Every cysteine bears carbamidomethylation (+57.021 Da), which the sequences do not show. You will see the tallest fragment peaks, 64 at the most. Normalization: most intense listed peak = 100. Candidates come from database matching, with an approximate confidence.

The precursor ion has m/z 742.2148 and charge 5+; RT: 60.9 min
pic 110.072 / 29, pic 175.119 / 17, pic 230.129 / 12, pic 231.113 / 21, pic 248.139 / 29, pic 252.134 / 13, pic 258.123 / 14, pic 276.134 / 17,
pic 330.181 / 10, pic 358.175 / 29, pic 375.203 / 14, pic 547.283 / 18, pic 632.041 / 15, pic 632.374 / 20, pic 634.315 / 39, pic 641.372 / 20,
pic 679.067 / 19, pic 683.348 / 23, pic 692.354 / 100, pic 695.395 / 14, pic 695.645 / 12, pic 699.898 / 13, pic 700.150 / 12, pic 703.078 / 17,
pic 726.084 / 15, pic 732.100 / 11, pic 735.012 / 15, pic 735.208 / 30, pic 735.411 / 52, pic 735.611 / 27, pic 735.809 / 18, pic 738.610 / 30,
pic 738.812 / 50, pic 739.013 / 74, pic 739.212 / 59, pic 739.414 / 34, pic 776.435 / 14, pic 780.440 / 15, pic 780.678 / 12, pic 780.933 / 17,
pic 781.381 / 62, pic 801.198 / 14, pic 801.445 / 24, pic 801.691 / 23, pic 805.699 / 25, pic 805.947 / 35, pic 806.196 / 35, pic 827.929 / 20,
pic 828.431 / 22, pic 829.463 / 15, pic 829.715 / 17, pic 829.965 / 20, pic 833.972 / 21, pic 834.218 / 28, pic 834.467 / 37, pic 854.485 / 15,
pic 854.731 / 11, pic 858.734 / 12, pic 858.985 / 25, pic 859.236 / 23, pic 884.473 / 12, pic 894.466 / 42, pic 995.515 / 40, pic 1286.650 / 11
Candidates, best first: {"QFVLTLSELKRLFNLHLASLPPGHTLFSGISDR": "highly likely"}
Mods: none | Chemical formula: C171H272N46O46 | Matched intensity: 50% | Cleavages seen: 12 of 32 | Precursor neutral mass: 3706.038 Da
Ion assignments: 110.07 is Imm-H, 175.12 is y1, 248.14 is a2, 252.13 is int(PPG), 258.12 is b2-H2O, 276.13 is b2, 358.18 is b3-NH3, 375.20 is b3, 547.28 is y5, 634.32 is y6, 683.35 is y13-H2O 2+, 692.35 is y13 2+, 738.61 is precursor-H2O 5+, 738.81 is precursor-NH3 5+, 739.01 is precursor-NH3 5+ M+1, 739.21 is precursor-NH3 5+ M+2, 739.41 is precursor-NH3 5+ M+3, 781.38 is y7, 827.93 is y16 2+, 828.43 is y16 2+ M+1, 884.47 is y17 2+, 894.47 is y8, 995.52 is y9, 1286.65 is y12

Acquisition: Taxon: Homo sapiens. Proteolysis was carried out with trypsin. Fragmentation type: HCD.